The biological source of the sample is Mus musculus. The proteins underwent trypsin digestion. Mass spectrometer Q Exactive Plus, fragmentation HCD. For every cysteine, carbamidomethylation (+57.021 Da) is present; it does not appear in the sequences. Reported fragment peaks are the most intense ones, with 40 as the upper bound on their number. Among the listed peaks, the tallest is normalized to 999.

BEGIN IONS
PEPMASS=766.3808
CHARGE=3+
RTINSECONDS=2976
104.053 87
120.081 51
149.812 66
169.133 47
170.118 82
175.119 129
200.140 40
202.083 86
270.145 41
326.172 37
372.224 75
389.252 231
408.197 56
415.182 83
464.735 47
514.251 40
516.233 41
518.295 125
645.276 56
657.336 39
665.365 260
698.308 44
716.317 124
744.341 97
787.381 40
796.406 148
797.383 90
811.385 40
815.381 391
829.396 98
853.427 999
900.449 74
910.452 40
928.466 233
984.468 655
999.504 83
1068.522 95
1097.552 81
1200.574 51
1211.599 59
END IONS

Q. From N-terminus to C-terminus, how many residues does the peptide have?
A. Peptide length = 20 residues.

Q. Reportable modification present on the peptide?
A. Yes, report hydroxyisobutyrylation on K19.

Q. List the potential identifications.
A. VPSTETEALASNLMGMFEK[+86.0368]R - 90%

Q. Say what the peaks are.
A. y6 = 853.43; y7 = 984.47; b8 = 815.38; y4 = 665.37; b9 = 928.47; y2 = 389.25; y5 = 796.41; y1 = 175.12; y3 = 518.30; b7 = 744.34; b11-H2O = 1068.52; imm M = 104.05; internal SN = 202.08; b10 = 999.50; internal PSTE = 415.18; y8 = 1097.55; y2-NH3 = 372.22; y9 = 1211.60; internal PSTETE = 645.28; imm F = 120.08; b12 = 1200.57; a2 = 169.13; internal PSTET = 516.23; b5 = 514.25; a8 = 787.38; b9-H2O = 910.45

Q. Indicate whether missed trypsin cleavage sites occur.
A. Zero.

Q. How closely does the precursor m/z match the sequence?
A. The calculated value is m/z 766.3766, and the resulting error is +5.5 ppm.

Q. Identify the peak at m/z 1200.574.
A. Peak m/z 1200.574 -> b12: the first 12 residues (VPSTETEALASN), charge 1+.

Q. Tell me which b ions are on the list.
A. b5, b7, b8, b9, b10 and b12.